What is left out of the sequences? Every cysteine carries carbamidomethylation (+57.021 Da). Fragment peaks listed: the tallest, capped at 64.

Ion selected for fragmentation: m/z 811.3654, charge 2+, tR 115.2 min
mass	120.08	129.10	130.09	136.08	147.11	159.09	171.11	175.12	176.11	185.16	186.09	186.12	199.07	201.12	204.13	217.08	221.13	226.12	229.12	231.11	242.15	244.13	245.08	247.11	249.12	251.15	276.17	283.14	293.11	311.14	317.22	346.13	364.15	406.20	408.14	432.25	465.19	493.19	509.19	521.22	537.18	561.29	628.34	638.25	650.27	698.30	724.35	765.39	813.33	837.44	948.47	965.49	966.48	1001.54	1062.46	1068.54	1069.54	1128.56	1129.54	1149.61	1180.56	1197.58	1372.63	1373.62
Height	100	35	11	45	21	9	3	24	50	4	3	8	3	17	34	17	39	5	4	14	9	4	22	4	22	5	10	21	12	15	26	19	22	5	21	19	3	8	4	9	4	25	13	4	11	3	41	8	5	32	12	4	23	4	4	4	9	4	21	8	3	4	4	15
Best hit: FTDEYQ[Deamidated]LYEDIGK
Confidence: 99%
Modified residues: deamidation on Q6
Formula: C74H104N14O27
Precursor error: -2.0 ppm
Protein match: Calcium/calmodulin-dependent protein kinase type II subunit beta (Camk2b, P28652)
Location: 10-22
Protein's organism: Mus musculus
Annotation: 120.08 immonium F; 136.08 immonium Y; 724.35 y6; 221.13 a2; 129.10 y1-18; 204.13 y2; 837.44 y7; 317.22 y3; 561.29 y5; 966.48 y8; 364.15 b3; 249.12 b2; 245.08 internal-DE; 408.14 internal-DEY; 1129.54 y9; 147.11 y1; 432.25 y4; 217.08 internal-TD; 201.12 internal-DI-28; 1373.62 y11; 231.11 b2-18; 948.47 y8-18; 293.11 internal-EY; 130.09 y1-17; 521.22 internal-LYED; 186.12 y2-18; 493.19 b4; 406.20 internal-YQ[Deamidated]L; 537.18 internal-DEYQ[Deamidated]; 229.12 internal-DI; 638.25 b5-18; 509.19 internal-TDEY; 199.07 internal-TD-18; 171.11 internal-IG

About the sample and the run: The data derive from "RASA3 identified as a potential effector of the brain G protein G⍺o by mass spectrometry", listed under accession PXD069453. organism=Mus musculus. For digestion, trypsin was used. MS/MS on Q Exactive Plus, fragmentation by HCD.